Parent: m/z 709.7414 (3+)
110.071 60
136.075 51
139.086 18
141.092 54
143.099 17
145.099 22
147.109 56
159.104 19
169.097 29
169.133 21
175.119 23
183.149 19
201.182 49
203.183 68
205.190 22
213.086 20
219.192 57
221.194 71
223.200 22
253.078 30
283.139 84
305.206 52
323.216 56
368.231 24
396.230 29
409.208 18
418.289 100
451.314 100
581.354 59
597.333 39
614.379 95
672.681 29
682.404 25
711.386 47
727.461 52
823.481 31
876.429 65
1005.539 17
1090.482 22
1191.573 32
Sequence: IAQGQVPDPVPANIIYK[iTRAQ8plex] 90%
Mods: an iTRAQ 8-plex tag on K17; Backbone bonds with an ion: 5 of 16; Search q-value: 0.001; Species: Penaeus vannamei; Observed mass: 2126.202 Da; Order not shown by the fragments: I1-V6, P7-V10, P11-I14
Ions assigned: y1 = 451.314, y2 = 614.379, y3 = 727.461, b6 = 597.333, b10 = 1005.539, int(PAN) = 283.139, int(VPDP) = 409.208, Imm-Y = 136.075

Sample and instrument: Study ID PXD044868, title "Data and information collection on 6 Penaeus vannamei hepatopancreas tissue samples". The sample analysed here came from Penaeus vannamei. Conditions of this sample: material: hepatopancreas; treatment: white spot syndrome virus infection; time: 12 h post infection. Proteolytic enzyme: trypsin. The instrument was Q Exactive HF.